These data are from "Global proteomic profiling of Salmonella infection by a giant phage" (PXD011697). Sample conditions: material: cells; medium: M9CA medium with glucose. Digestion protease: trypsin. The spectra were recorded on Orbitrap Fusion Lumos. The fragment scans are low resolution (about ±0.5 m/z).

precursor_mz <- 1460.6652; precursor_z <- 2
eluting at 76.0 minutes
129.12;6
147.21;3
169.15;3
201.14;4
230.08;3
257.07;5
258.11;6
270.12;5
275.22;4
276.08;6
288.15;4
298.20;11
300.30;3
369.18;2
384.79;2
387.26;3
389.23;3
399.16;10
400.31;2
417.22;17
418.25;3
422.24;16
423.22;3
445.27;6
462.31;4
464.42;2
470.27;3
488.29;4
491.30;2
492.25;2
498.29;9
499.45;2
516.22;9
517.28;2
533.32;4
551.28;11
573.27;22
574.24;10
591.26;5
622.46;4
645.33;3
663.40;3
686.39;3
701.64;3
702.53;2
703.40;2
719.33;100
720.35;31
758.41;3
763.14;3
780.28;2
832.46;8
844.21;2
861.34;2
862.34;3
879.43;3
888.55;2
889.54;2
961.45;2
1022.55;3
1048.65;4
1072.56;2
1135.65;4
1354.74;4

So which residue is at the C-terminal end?
Residue: lysine (K).

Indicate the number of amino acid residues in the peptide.
26 residues in total.

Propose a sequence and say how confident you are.
ESAEVFDTKGEESNVYSSEIPAEFQK
ID confidence: 0.90

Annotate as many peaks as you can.
  129.12 y1-H2O
  147.21 y1
  257.07 y2-H2O
  258.11 y2-NH3
  270.12 b3-H2O
  275.22 y2
  288.15 b3
  389.23 a4
  399.16 b4-H2O
  400.31 b4-H2O iso1
  417.22 b4
  418.25 b4 iso1
  422.24 y3
  423.22 y3 iso1
  488.29 a5
  498.29 b5-H2O
  499.45 b5-H2O iso1
  516.22 b5
  517.28 b5 iso1
  533.32 y4-H2O
  551.28 y4
  622.46 y5
  645.33 b6-H2O
  663.40 b6
  719.33 y6
  720.35 y6 iso1
  832.46 y7
  861.34 b8-H2O
  879.43 b8
  961.45 y8
  1048.65 y9
  1135.65 y10

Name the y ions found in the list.
y1, y2, y3, y4, y5, y6, y7, y8, y9 and y10.

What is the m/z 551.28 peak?
The peak at m/z 551.28 is assigned to y4, which represents the last 4 residues (EFQK), charge 1+.

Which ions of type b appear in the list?
b3, b4, b5, b6 and b8.

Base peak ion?
The peak at m/z 719.33 is the ion y6, which here means the last 6 residues (PAEFQK), charge 1+.